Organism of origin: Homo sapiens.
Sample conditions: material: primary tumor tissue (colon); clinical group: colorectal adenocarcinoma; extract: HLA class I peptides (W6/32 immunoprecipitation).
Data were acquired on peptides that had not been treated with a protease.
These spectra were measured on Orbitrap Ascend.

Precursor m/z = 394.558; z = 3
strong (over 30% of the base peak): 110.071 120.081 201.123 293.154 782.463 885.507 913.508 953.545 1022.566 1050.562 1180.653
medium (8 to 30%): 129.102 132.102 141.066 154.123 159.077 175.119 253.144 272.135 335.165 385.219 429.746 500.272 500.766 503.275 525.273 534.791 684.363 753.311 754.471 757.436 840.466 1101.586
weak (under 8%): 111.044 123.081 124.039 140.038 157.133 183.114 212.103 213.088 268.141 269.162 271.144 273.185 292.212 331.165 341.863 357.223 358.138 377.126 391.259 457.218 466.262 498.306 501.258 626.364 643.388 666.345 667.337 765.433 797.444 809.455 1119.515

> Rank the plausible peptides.
1) RDIIQRMHL | secure

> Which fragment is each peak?
110.071 = Imm-H; 132.102 = y1; 269.162 = y2; 272.135 = b2; 357.223 = a3; 385.219 = b3; 498.306 = b4; 626.364 = b5; 667.337 = y5-NH3; 684.363 = y5; 754.471 = a6; 765.433 = b6-NH3; 782.463 = b6; 797.444 = y6; 885.507 = a7; 913.508 = b7; 1022.566 = a8; 1050.562 = b8

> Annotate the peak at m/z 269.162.
It is y2 at m/z 269.162: the last 2 residues (HL), charge 1+.

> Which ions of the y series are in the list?
y1, y2, y5 and y6.

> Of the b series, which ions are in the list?
b2, b3, b4, b5, b6, b7 and b8.

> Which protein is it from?
Guanine nucleotide-binding protein G(s) subunit alpha isoforms short (GNAS, P63092), residues 380 to 388 (shared; other genes: 1).